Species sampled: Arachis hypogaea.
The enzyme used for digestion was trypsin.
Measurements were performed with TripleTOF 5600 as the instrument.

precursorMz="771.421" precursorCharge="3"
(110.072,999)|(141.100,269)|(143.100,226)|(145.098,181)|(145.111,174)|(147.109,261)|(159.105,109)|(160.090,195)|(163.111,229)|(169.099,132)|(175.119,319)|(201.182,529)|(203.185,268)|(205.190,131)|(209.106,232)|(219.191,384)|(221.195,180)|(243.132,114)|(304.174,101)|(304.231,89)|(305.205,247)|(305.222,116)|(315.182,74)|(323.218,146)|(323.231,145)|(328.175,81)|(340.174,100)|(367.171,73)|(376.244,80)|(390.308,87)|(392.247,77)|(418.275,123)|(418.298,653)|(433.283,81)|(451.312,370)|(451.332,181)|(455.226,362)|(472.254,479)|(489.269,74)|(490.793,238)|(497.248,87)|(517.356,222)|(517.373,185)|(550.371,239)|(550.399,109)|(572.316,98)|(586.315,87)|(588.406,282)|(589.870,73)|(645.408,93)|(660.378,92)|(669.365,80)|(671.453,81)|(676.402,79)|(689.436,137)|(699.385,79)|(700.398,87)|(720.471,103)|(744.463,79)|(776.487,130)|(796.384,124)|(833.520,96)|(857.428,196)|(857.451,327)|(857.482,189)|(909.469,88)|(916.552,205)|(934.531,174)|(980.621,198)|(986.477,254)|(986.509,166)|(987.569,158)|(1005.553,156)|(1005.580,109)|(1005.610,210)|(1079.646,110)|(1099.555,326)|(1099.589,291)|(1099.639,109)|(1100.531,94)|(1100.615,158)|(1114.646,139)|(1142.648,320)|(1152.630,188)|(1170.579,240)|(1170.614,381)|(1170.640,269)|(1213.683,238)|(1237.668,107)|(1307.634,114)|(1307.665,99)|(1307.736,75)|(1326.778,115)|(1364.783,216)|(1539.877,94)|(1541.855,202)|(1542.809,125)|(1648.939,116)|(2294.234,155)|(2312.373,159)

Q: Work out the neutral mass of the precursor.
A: 2311.241 Da, obtained as 3 × (m/z − 1.00728).

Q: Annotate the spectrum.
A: y1 +R = 175.119; y4 +PAE = 472.254; y6 +NI = 699.385; y8 +SA = 857.451; y9 +E = 986.477; y10 +L = 1099.589; y11 +A = 1170.614; y12 +H = 1307.665; b1 +(+304.21)-I = 418.298; b2 +V = 517.373; b3 +A = 588.406; b4 +T = 689.436; b5 +S = 776.487; b8 +GTA = 1005.580; b9 +H = 1142.648; b10 +A = 1213.683; b11 +L = 1326.778; y4-NH3 = 455.226; b7-H2O = 916.552; b8-H2O = 987.569; a1 = 390.308; internal GTAH = 367.171; Imm-H = 110.072

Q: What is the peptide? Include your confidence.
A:
#1 (+304.21)-IVATSGTAHALESANIPAER, probability 0.99

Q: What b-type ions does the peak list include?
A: b1, b2, b3, b4, b5, b8, b9, b10 and b11.